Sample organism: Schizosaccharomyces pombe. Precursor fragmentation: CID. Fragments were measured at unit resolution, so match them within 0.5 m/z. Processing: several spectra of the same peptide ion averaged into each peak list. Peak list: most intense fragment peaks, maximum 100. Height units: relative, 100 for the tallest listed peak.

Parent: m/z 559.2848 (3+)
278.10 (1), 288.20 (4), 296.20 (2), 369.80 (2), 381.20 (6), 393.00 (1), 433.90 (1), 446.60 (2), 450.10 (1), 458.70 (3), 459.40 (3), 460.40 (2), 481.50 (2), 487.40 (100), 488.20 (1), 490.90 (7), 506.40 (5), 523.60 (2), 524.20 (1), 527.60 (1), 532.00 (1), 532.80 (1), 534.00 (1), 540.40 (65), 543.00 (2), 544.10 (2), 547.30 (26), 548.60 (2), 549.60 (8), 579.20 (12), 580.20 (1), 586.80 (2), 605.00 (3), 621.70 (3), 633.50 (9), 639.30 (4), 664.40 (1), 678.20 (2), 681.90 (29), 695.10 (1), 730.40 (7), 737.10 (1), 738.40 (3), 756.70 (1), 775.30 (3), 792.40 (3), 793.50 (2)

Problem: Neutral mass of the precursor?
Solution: Mass (neutral) 1674.833 Da, computed as (m/z − 1.00728) × 3.

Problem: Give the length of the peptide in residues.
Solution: It contains 15 residues.

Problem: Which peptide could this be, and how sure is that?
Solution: ESPPGEVNQVVHDIR
Confidence: confident, 99%
Other candidates: none found

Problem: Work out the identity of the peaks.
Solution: 288.20 (y(2)), 296.20 (b(3)-H2O), 369.80 (y(6)^2), 487.40 (y(13)^3), 490.90 (y(8)^2), 540.40 (y(4) or y(9)^2), 579.20 (b(6)-H2O), 580.20 (b(6)-H2O+i), 605.00 (y(10)^2), 633.50 (y(11)^2), 639.30 (y(5)), 681.90 (y(12)^2), 730.40 (y(13)^2), 738.40 (y(6)), 792.40 (b(8)-H2O)

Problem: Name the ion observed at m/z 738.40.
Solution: m/z 738.40 is labelled y(6), which refers to the last 6 residues (VVHDIR), charge 1+.

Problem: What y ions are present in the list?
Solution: y2, y5, y6, y8, y10, y11, y12 and y13.

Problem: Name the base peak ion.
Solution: For m/z 487.40, the assignment is y(13)^3: the last 13 residues (PPGEVNQVVHDIR), charge 3+.

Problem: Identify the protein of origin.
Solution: F-actin-capping protein subunit alpha (acp1, Q10434), residues 12 to 26.